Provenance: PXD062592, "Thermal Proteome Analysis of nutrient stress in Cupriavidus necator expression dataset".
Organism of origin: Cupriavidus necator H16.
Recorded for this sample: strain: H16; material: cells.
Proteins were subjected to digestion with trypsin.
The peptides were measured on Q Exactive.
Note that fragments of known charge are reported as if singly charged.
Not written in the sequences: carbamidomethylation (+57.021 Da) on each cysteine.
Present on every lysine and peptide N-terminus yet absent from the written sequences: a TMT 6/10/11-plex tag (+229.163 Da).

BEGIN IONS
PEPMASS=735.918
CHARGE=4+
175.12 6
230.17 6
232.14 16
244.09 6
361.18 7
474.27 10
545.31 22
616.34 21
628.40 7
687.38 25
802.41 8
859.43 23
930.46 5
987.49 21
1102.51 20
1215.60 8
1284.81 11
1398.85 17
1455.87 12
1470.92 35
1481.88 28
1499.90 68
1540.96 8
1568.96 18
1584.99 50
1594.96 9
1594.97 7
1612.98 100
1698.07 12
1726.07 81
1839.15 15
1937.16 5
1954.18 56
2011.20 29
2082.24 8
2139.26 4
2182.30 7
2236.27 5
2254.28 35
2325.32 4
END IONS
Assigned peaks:
ion	m/z
y1	175.12
y2	232.14
y3	361.18
y4	474.27
y5	545.31
y6	616.34
y7	687.38
y8	802.41
y9	859.43
y10	930.46
y11	987.49
y12	1102.51
y13	1215.60
b3	628.40
b7	1284.81
b8	1398.85
b9	1499.90
b10	1612.98
b11	1726.07
b12	1839.15
b13	1954.18
b14	2011.20
b15	2082.24
b16	2139.26
b17	2254.28
b18	2325.32
b9-H2O	1481.88
b10-H2O	1594.97
b13-NH3	1937.16
b17-H2O	2236.27
a10	1584.99
a11	1698.07
int(EN)	244.09
intact tag	230.17
Peptide call: RIEIGKENTIIIDGAGDAAAIEGR
Probability correct: 99%
Modified residues: only the fixed ones | Explained intensity: 89% | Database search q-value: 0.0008 | Protein: Chaperonin GroEL (groEL, Q0KDR7) | Position in protein: 322-345 | Species: Cupriavidus necator